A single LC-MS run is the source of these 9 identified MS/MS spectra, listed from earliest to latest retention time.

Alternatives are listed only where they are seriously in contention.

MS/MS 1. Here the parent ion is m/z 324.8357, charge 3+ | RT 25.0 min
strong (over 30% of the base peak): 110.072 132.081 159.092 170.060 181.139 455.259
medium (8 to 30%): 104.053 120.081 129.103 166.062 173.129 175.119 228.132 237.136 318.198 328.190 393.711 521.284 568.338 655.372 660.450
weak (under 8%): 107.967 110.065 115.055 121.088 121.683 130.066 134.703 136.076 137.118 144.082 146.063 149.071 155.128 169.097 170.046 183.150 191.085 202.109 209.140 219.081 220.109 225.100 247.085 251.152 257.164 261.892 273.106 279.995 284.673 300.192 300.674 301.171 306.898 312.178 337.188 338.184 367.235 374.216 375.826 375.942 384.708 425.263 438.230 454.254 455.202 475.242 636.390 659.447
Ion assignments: 110.072 H immonium | 181.139 y(1) | 159.092 W immonium | 455.259 y(3) | 318.198 y(2) | 228.132 y(3)^2+ | 104.053 M immonium | 655.372 y(5) | 328.190 y(5)^2+ | 393.711 y(6)^2+ | 568.338 y(4) | 191.085 internal MS-CO | 219.081 internal MS | 284.673 y(4)^2+ | 251.152 internal LH | 438.230 y(3)-NH3 | 475.242 internal SLHH | 301.171 y(2)-NH3 | 338.184 internal SLH | 384.708 y(6)-H2O^2+
Proposed peptide: WMSLHHR(+6.02) (confidence 99%)
Bond coverage: 6 of 6

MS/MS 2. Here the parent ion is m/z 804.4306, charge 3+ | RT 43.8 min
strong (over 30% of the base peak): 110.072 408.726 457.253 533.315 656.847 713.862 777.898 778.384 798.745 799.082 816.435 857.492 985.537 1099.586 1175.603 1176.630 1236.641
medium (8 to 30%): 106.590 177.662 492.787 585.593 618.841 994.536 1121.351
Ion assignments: 857.492 y(8) | 1099.586 y(10) | 799.082 precursor-NH3^3+ isotope | 408.726 b(8)^2+ | 816.435 b(8) | 1175.603 b(11) | 985.537 y(9) | 713.862 b(13)^2+ | 1236.641 y(11) | 777.898 b(14)^2+ | 110.072 H immonium | 533.315 y(5) | 798.745 precursor-NH3^3+ | 656.847 b(12)^2+ | 457.253 b(9)^2+ | 994.536 b(10)-H2O | 618.841 y(11)^2+
Proposed peptide: R(+6.02)PAGSVQNPVYHNQPLNPAPSR(+6.02) (confidence 90%)
Bond coverage: 7 of 21

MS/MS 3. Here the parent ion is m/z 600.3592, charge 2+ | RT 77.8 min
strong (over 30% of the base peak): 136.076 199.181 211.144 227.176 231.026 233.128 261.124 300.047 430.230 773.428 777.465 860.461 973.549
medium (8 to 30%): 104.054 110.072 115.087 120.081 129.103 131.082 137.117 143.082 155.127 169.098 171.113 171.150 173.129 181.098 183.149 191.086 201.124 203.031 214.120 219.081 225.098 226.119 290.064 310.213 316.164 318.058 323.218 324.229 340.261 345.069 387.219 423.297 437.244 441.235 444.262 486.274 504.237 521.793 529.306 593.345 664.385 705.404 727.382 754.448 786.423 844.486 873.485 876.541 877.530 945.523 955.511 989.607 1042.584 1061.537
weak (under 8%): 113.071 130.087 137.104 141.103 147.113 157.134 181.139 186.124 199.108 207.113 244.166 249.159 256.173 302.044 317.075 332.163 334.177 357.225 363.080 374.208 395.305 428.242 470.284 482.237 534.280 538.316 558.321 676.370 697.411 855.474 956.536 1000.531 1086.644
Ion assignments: 199.181 a(2) | 227.176 b(2) | 973.549 y(9) | 773.428 y(7) | 860.461 y(8) | 120.081 F immonium | 316.164 internal PFA | 155.127 y(1) | 137.117 y(1)-H2O | 387.219 y(7)^2+ | 340.261 b(3) | 529.306 y(5) | 441.235 y(4)-NH3 | 256.173 y(2) | 676.370 y(6) | 357.225 y(3) | 1086.644 y(10) | 956.536 y(9)-NH3 | 332.163 internal SPF
Proposed peptide: IILSPFATTTK(+8.01) (confidence 99%)
Bond coverage: 9 of 10

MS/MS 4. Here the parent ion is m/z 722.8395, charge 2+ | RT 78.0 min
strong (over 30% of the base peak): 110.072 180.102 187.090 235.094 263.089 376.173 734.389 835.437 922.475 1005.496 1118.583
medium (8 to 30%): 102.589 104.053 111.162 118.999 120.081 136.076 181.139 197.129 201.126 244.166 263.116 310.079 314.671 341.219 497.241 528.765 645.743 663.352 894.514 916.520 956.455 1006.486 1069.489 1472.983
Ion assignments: 922.475 y(8) | 263.089 b(2) | 235.094 a(2) | 734.389 y(6) | 835.437 y(7) | 1118.583 y(10)-CH4SO | 376.173 b(3) | 181.139 y(1) | 104.053 M immonium | 663.352 y(5) | 1069.489 y(9) | 120.081 F immonium | 136.076 Y immonium
Proposed peptide: MMLM(+15.99)STATAFYR(+6.02) (confidence 99%)
Bond coverage: 7 of 11

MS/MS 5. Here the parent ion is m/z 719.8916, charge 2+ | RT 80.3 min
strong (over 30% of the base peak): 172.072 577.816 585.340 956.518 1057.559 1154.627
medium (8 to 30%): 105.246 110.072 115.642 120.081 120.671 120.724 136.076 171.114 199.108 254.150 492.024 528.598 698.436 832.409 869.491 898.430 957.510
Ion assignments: 1154.627 y(11) | 172.072 b(2) | 577.816 y(11)^2+ | 956.518 y(9) | 1057.559 y(10) | 585.340 y(5) | 869.491 y(8) | 120.081 F immonium | 171.114 internal PT-CO | 199.108 internal PT | 698.436 y(6)
Proposed peptide: GNLPTSGNISGFIR(+6.02) (confidence 99%)
Bond coverage: 7 of 13

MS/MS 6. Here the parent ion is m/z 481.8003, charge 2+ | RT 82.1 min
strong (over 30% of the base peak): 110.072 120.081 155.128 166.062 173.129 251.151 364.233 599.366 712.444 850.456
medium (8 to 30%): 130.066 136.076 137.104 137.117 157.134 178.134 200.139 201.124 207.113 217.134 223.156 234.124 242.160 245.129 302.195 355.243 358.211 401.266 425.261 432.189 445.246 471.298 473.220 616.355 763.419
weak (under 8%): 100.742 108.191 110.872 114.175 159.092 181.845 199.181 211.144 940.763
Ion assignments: 251.151 b(2) | 599.366 y(5) | 110.072 H immonium | 120.081 F immonium | 712.444 y(6) | 173.129 internal IS-CO | 155.128 y(1) | 364.233 b(3) | 223.156 a(2) | 137.117 y(1)-H2O | 425.261 y(7)^2+ | 201.124 internal IS | 245.129 internal PF | 242.160 y(2) | 358.211 internal IPF | 217.134 internal PF-CO | 355.243 y(3) | 471.298 internal IPFI | 445.246 internal PFIS | 211.144 internal IP
Proposed peptide: IHIPFISK(+8.01) (confidence 99%)
Bond coverage: 6 of 7

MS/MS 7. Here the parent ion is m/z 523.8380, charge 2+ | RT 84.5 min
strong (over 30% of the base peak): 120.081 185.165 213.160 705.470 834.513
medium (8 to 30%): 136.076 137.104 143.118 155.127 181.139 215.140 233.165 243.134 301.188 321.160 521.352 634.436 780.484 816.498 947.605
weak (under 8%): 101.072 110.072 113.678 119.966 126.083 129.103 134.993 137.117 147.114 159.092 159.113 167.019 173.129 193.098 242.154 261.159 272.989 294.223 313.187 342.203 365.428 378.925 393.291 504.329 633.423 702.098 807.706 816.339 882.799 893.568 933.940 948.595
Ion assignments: 834.513 y(7) | 185.165 a(2) | 705.470 y(6) | 213.160 b(2) | 634.436 y(5) | 181.139 y(1) | 521.352 y(4) | 947.605 y(8) | 816.498 y(7)-H2O | 215.140 internal LE-CO | 243.134 internal LE | 342.203 b(3) | 393.291 y(3) | 294.223 y(2) | 313.187 internal ALQ | 101.072 Q immonium | 504.329 y(4)-NH3
Proposed peptide: VLEALQVLR(+6.02) (confidence 99%)
Bond coverage: 8 of 8

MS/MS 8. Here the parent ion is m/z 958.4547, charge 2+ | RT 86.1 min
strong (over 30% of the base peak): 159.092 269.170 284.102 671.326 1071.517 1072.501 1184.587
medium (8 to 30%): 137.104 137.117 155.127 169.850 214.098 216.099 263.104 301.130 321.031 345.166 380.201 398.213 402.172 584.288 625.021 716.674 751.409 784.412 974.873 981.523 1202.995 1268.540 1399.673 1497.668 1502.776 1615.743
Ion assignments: 159.092 W immonium | 1071.517 y(9) | 1184.587 y(10) | 671.326 y(5) | 284.102 b(2)-NH3 | 269.170 y(2) | 380.201 y(3)-H2O | 301.130 b(2) | 584.288 y(4) | 155.127 y(1) | 1615.743 y(14) | 137.117 y(1)-H2O | 784.412 y(6) | 1497.668 y(13)-NH3 | 1399.673 y(12) | 402.172 b(3) | 216.099 internal NT | 398.213 y(3)
Proposed peptide: WNTDNTLGTEISWENK(+8.01) (confidence 99%)
Bond coverage: 11 of 15

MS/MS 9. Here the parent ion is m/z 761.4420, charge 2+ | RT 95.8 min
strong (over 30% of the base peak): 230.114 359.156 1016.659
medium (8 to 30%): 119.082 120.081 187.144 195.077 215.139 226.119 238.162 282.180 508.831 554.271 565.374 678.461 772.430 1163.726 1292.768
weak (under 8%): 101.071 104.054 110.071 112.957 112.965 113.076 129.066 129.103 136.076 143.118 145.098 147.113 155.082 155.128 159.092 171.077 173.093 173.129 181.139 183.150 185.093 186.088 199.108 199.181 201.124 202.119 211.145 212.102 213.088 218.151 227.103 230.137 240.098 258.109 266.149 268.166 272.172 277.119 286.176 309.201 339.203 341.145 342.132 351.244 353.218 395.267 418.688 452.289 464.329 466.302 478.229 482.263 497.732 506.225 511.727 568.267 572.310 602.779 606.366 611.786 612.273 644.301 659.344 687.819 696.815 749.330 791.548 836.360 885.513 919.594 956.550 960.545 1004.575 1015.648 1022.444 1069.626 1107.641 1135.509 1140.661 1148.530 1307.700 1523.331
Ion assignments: 1016.659 y(9) | 230.114 b(2) | 359.156 b(3) | 1292.768 y(11) | 1163.726 y(10) | 187.144 internal LT-CO | 678.461 y(6) | 226.119 internal PQ | 508.831 y(9)^2+ | 565.374 y(5) | 238.162 y(2) | 215.139 internal LT | 120.081 F immonium | 791.548 y(7) | 212.102 b(2)-H2O | 339.203 internal PQI | 258.109 internal QE | 342.132 b(3)-NH3 | 506.225 b(4) | 181.139 y(1) | 101.071 Q immonium | 213.088 b(2)-NH3 | 351.244 y(3) | 240.098 internal QE-H2O | 478.229 a(4) | 341.145 b(3)-H2O | 464.329 y(4) | 202.119 a(2) | 452.289 internal PQIL | 277.119 internal EF
Proposed peptide: TQEFPQILTLIGR(+6.02) (confidence 99%)
Bond coverage: 10 of 12

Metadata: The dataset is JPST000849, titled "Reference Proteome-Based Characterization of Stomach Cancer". The sample was obtained from Homo sapiens. Quantitative proteomic characterization of stomach (gastric) cancer cell lines using a SILAC-labelled reference proteome as an internal standard. Several gastric cancer cell lines (SNU-1, SNU-5, SNU-16, MKN-45, MKN-74) were analysed with replicates and peptide fractionation. Recorded for this sample: strain: SNU-1; material: cells; health: stomach cancer; fraction: fraction 7. Digested with trypsin. Note that the data were acquired on Q Exactive with HCD fragmentation.